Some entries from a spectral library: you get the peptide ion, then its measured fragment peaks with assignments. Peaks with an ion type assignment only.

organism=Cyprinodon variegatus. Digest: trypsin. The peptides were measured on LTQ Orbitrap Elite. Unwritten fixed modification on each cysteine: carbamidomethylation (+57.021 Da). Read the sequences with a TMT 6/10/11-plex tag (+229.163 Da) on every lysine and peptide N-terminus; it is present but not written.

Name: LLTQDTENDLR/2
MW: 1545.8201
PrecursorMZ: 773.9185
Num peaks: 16
158.0925 9 y1-NH3
175.1187 45 y1
230.1702 92 cleaved tag
271.1769 17 y2-NH3
288.2030 100 y2
315.2593 29 a1
343.2549 53 b1
345.1399 8 internal-TQD
403.2301 5 y3
456.3391 25 b2
517.2726 7 y4
557.3878 8 b3
747.3608 33 y6
800.4705 13 b5
901.5190 9 b6
1091.4948 8 y9
Certainty: high, 99%

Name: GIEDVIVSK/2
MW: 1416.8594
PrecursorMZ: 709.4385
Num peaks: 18
230.1701 60 cleaved tag
259.1971 9 a1
287.1916 13 b1
358.1632 6 internal-IED
372.2811 17 a2
376.2762 16 y1
400.2766 10 b2
463.3080 21 y2
529.3165 9 b3
562.3782 20 y3
644.3450 100 b4
675.4587 14 y4
715.4177 9 a5
743.4117 46 b5
774.5267 11 y5
856.4931 23 b6
955.5632 10 b7
1417.8677 69 parent
Certainty: high, 99%